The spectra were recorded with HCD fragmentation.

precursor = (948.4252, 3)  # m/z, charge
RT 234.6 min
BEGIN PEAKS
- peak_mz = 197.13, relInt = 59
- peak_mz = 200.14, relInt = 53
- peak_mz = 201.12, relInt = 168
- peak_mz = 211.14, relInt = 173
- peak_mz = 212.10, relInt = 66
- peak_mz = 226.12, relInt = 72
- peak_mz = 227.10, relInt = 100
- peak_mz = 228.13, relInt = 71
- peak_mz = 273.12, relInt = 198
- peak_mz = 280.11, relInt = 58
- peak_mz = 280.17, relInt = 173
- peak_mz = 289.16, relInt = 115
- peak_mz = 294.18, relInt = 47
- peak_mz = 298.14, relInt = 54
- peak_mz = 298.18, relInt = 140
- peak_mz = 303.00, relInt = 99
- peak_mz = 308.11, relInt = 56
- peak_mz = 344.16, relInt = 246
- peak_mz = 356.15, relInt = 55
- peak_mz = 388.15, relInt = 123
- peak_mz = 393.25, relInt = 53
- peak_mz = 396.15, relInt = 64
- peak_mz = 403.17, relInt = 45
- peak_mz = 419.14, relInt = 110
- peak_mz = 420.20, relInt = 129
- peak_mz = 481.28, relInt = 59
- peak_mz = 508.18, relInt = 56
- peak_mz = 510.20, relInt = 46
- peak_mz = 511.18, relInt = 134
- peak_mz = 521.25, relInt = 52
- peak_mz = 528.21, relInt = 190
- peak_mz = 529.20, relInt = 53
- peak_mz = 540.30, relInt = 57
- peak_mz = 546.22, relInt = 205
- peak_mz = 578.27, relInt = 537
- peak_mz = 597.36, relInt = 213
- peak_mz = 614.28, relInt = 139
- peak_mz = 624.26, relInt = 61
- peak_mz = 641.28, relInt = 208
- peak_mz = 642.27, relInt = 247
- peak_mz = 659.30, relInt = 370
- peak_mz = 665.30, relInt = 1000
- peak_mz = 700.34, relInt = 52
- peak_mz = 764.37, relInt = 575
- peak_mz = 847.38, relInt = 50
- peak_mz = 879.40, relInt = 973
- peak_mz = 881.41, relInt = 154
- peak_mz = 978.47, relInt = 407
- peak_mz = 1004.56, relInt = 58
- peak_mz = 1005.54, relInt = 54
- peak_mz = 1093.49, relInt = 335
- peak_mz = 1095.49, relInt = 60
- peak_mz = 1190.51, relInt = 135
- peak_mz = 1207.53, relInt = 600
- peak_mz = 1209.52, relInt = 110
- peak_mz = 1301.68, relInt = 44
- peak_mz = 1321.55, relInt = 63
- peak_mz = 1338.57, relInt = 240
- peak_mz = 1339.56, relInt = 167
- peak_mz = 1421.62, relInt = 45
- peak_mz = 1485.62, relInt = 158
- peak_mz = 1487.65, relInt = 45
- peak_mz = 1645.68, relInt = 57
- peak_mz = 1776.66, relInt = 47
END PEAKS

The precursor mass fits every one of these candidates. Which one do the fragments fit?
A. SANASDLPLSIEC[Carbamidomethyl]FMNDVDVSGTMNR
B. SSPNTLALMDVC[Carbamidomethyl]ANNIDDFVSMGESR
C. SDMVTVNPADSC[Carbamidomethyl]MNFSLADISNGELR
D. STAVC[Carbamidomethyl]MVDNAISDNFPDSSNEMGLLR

Choose A, SANASDLPLSIEC[Carbamidomethyl]FMNDVDVSGTMNR. Compare the matched b and y ions: 16 for A, 0 for B, 0 for C and 0 for D.

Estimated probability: 99%
Peak assignments: 289.16 y2, 420.20 y3, 521.25 y4, 578.27 y5, 665.30 y6, 764.37 y7, 879.40 y8, 978.47 y9, 1093.49 y10, 1207.53 y11, 1338.57 y12, 1645.68 y14, 273.12 b3, 344.16 b4, 546.22 b6, 659.30 b7, 403.17 y3-NH3, 1190.51 y11-NH3, 1321.55 y12-NH3, 528.21 b6-H2O, 641.28 b7-H2O, 642.27 b7-NH3, 201.12 internal LS, 211.14 internal LP, 280.11 internal C[Carbamidomethyl]F-CO, 280.17 internal PLS-H2O, 298.18 internal PLS, 308.11 internal C[Carbamidomethyl]F, 388.15 internal NASD, 508.18 internal FMND, 540.30 internal PLSIE